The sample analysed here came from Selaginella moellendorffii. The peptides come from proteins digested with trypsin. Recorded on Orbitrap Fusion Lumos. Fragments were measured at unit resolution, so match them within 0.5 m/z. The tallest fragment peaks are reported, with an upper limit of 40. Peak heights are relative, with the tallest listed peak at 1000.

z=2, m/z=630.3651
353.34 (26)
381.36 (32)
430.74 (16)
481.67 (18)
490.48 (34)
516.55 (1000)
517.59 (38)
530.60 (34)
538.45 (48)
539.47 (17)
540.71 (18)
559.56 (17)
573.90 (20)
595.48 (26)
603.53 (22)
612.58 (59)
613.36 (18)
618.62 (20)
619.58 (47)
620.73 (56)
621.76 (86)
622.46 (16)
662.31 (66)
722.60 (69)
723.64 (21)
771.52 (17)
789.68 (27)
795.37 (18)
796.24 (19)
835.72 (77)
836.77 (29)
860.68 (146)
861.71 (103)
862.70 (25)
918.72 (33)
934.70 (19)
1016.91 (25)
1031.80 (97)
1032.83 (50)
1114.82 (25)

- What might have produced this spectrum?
  LDPVIYDALIK - 99%

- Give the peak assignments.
  516.55	y9(2+)
1031.80	y9
621.76	prec-18(2+)
835.72	y7
722.60	y6
1032.83	y9+i
538.45	b5
836.77	y7+i
723.64	y6+i
573.90	y10(2+)
539.47	b5+i

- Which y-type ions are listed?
  y6, y7, y9 and y10.